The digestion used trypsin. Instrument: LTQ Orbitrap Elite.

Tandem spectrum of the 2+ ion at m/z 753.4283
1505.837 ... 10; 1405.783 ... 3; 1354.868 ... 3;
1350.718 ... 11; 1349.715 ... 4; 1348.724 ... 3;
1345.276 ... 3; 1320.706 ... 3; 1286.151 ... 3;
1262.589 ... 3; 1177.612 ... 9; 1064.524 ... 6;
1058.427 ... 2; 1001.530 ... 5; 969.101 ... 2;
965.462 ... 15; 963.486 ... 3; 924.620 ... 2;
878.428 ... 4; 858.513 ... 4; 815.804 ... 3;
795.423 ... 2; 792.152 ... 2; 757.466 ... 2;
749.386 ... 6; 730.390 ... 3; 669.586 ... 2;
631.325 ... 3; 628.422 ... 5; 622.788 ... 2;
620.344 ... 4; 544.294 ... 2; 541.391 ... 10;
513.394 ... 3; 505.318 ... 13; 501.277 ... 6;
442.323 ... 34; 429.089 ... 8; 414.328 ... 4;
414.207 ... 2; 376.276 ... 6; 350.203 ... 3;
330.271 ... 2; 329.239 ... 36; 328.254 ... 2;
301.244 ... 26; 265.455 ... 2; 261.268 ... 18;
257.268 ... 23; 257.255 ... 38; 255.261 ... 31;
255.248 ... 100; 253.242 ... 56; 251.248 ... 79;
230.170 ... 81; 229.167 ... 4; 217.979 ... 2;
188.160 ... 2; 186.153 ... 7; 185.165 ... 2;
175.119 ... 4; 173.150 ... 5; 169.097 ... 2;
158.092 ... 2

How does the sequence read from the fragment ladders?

The precursor m/z of 753.4283 at charge 2+ translates to a neutral mass of 1504.842 Da.

y series, read from the C-terminus, starting from water plus a proton (19.018):
y1 376.276: +357.258 = K(+229.16)
y2 505.318: +129.042 = E
y3 620.344: +115.026 = D
y4 749.386: +129.042 = E
y5 878.428: +129.042 = E
y6 965.462: +87.034 = S
y7 1064.524: +99.062 = V
y8 1177.612: +113.088 = L/I
MH+ - last y ion: 328.24 = V with the terminal +229.16

For the b series, read from the N-terminus and start from a proton (1.007):
b1 329.239: +328.232 = V with the terminal +229.16
b2 442.323: +113.084 = L/I
b3 541.391: +99.068 = V
b4 628.422: +87.031 = S
b5 757.466: +129.044 = E
b7 1001.530: +244.064 = possibly D + E
What remains between the final b ion and the whole peptide (MH+, less water)? 486.31 = possibly E + K(+229.16)

The match is [TMT6plex]-VLVSEEDEK[TMT6plex] (calculated mass 1504.839 Da). The steps do not tell L from I, so the letters chosen there are not shown by the ladders.

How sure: 0.99
Fragment annotation:
230.170  intact tag
301.244  a1
329.239  b1
376.276  y1
414.328  a2
442.323  b2
505.318  y2
513.394  a3
541.391  b3
620.344  y3
628.422  b4
749.386  y4
757.466  b5
878.428  y5
965.462  y6
1001.530  b7
1064.524  y7
1177.612  y8
1505.837  p